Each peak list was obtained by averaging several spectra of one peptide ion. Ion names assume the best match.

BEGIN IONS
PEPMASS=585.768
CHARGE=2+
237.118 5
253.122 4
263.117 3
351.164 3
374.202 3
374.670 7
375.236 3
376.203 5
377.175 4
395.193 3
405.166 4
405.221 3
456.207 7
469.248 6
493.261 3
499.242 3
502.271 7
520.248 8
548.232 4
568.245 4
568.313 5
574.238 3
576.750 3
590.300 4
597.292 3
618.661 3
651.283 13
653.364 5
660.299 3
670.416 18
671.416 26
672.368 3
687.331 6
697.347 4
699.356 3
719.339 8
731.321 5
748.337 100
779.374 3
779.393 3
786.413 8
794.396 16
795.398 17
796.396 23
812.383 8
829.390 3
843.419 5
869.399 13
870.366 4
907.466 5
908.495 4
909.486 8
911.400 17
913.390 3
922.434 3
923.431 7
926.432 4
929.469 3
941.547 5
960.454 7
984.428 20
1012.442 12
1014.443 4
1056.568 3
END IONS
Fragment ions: y6^2+ (374.670); b4-18 (405.166); y3 (405.221); y7^2+ (456.207); b5 (520.248); precursor-18^2+ (576.750); b6 (651.283); y6-17 (731.321); y6 (748.337); y7 (911.400); y8 (1012.442)
Possible sequences:
* SATYPMDMVR, 99%
Mods: none; Chemical formula: C49H79N13O16S2; Explained intensity: 35%; Bonds covered: 6 of 9; Order not shown by the fragments: S1-A2, M8-R10

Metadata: The sample was obtained from Zea mays. Fragmentation technique: CID.